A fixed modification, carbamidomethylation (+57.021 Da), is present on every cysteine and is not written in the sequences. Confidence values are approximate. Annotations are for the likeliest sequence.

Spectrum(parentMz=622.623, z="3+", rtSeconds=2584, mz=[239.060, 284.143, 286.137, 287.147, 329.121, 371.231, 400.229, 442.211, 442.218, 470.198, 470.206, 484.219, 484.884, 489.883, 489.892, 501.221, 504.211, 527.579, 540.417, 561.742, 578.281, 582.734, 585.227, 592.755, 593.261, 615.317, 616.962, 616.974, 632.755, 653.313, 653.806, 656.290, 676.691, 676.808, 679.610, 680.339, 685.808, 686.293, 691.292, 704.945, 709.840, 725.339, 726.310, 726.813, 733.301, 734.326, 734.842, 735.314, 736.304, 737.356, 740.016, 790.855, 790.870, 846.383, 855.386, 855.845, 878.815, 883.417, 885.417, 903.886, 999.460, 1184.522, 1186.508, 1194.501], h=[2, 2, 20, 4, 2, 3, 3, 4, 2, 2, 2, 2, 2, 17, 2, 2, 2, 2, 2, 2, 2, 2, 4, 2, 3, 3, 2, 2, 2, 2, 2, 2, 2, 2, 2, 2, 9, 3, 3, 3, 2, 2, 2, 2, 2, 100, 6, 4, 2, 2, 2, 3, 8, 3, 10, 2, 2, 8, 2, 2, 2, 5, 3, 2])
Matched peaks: 578.281 [y(4)], 883.417 [y(7)], 442.211 [y(7) 2+], 1184.522 [y(10)], 592.755 [y(10) 2+], 685.808 [y(11) 2+], 734.326 [y(12) 2+], 790.870 [y(13) 2+], 527.579 [y(13) 3+], 855.386 [y(14) 2+], 286.137 [b(3)], 846.383 [b(15) 2+], 284.143 [int(PW)], 470.206 [int(PWGE)]
ID: GVEIPWGEDFGTHHER (confidence 0.99)
Modified residues: none; Elemental formula: C83H116N24O26; Monoisotopic mass: 1864.8493 Da; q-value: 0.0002; Protein's organism: Candidatus Lokiarchaeum; Observed mass: 1864.847 Da; Order taken from the database: G1-V2, G7-D9, F10-T12, H13-E15

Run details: Biological source: Candidatus Lokiarchaeum ossiferum. Sample details: material: formaldehyde-crosslinked cell lysate; treatment: IgG beads (control); extract: immunoprecipitation, on-bead digest. Digestion was done with trypsin. Acquired on timsTOF HT.